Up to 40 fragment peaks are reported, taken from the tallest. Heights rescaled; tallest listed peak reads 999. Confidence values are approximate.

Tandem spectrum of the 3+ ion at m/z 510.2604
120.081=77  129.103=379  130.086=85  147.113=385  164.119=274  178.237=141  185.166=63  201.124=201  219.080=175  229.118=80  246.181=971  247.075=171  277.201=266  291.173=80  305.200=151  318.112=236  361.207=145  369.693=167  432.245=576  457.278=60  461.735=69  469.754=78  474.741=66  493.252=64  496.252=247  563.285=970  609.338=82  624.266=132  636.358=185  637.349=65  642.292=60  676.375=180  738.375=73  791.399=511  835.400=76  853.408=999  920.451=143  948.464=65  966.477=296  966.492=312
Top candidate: TKHELEDLMADVK (confidence 0.99)
Modified residues: none; Chemical formula: C65H109N17O23S; Precursor mass error: -0.6 ppm; Cleavages seen: 9 of 12; Residues whose order the peaks leave open: T1-E4
Ions assigned:
120.081=77 [none]  129.103=379 [y1-H2O]  130.086=85 [y1-NH3]  147.113=385 [y1]  164.119=274 [none]  178.237=141 [none]  185.166=63 [none]  201.124=201 [internal-DL-CO]  219.080=175 [none]  229.118=80 [internal-DL]  246.181=971 [y2]  247.075=171 [none]  277.201=266 [none]  291.173=80 [none]  305.200=151 [none]  318.112=236 [internal-MAD]  361.207=145 [y3]  369.693=167 [b6++]  432.245=576 [y4]  457.278=60 [none]  461.735=69 [none]  469.754=78 [none]  474.741=66 [b8-H2O++]  493.252=64 [none]  496.252=247 [b4]  563.285=970 [y5]  609.338=82 [b5]  624.266=132 [none]  636.358=185 [none]  637.349=65 [none]  642.292=60 [none]  676.375=180 [y6]  738.375=73 [b6]  791.399=511 [y7]  835.400=76 [b7-H2O]  853.408=999 [b7]  920.451=143 [y8]  948.464=65 [none]  966.477=296 [none]  966.492=312 [b8]

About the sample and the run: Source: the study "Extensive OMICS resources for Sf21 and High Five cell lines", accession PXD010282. Species in the dataset: Spodoptera frugiperda and Trichoplusia ni. Conditions of this sample: strain: High Five; material: cells; extract: tryptic peptides, high pH reversed-phase prefractionated; method: MaxQuant Andromeda peak list, HCD FTMS. The enzyme used for digestion was trypsin. Charge deconvolution was applied to those fragments whose charge was readable.